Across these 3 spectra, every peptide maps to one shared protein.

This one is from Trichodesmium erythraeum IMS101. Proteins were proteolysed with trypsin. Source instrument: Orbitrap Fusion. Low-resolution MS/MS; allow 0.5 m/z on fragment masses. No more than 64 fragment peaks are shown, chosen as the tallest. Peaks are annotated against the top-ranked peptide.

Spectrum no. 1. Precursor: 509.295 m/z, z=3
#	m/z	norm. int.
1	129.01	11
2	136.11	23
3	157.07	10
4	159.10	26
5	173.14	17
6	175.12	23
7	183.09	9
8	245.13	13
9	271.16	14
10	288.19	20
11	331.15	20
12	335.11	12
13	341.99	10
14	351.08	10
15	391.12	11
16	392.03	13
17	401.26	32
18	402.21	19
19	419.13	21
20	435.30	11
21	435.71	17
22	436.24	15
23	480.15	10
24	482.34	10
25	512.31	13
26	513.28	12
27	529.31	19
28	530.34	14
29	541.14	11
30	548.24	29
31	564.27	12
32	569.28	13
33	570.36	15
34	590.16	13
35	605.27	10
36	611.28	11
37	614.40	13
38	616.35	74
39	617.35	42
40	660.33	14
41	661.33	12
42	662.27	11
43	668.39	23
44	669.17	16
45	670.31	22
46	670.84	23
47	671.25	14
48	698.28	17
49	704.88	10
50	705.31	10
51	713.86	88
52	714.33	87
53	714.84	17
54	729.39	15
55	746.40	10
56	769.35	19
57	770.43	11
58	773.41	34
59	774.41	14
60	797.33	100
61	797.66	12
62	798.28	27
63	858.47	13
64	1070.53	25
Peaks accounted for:
175.12	y1 +R
288.19	y2 +I
401.26	y3 +I
529.31	y4 +Q
616.35	y5 +S
729.39	y6 +I
858.47	y7 +E
1070.53	y9 +PD
670.84	y11^2+ +IR
713.86	y12^2+ +S
668.39	b6
797.33	b7 +E
157.07	y1-H2O
271.16	y2-NH3
512.31	y4-NH3
159.10	a2
Possible peptides:
* VSIRPDEISQIIR	very high, 99%

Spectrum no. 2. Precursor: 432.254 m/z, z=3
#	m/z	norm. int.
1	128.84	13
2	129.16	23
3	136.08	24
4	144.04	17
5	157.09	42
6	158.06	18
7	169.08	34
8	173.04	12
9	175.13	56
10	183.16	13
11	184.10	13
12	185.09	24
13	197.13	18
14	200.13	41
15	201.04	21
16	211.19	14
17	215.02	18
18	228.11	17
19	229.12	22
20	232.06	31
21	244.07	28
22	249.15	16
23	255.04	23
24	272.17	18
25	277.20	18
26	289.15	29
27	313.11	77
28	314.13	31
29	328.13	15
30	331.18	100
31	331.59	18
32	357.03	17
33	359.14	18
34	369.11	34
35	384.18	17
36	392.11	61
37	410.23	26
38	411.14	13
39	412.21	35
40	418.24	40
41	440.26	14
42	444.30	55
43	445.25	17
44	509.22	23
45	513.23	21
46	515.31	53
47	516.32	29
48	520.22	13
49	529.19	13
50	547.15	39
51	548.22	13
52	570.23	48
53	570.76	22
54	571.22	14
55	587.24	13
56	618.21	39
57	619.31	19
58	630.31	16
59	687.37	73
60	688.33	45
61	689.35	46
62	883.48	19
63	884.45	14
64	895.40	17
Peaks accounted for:
175.13	y1 +R
232.06	y2 +G
331.18	y3 +V
444.30	y4 +L
515.31	y5 +A
630.31	y6 +D
687.37	y7 +G
883.48	y9 +PV
185.09	b2 +IA
313.11	b3 +Q
412.21	b4 +V
509.22	b5 +P
157.09	a2 or y1-H2O
445.25	y4 iso1
Possible peptides:
* IAQVPVGDALVGR	very high, 99%

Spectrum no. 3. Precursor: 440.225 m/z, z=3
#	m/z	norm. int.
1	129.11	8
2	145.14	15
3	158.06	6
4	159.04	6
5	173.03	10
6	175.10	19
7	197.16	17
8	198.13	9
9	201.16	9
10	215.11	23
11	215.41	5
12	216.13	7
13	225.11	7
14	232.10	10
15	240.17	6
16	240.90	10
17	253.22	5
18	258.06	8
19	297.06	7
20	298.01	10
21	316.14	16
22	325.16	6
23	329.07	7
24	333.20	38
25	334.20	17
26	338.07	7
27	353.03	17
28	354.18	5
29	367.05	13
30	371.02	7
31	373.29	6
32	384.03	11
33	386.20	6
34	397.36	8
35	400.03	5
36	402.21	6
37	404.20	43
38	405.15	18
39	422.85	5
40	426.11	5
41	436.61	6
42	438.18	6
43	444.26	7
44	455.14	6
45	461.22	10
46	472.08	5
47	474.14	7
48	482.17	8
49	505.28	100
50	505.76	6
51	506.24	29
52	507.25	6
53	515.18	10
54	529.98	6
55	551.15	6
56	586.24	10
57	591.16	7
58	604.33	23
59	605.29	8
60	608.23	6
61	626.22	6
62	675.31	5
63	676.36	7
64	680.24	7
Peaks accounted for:
175.10	y1 +R
232.10	y2 +G
333.20	y3 +T
404.20	y4 +A
505.28	y5 +T
604.33	y6 +V
675.31	y7 +A
316.14	y3-NH3
386.20	y4-H2O
225.11	b2-H2O
482.17	b4-H2O
626.22	b6-H2O
215.11	a2 or y2-NH3
605.29	y6 iso1
Possible peptides:
* EIQEGSAVTATGR	very high, 99%

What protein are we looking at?
ATP synthase subunit alpha (atpA, Q112Z6).

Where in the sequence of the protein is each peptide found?
VSIRPDEISQIIR (2-14), EIQEGSAVTATGR (82-94), IAQVPVGDALVGR (95-107).

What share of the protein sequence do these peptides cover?
They account for 39 of the protein's 505 residues (8%).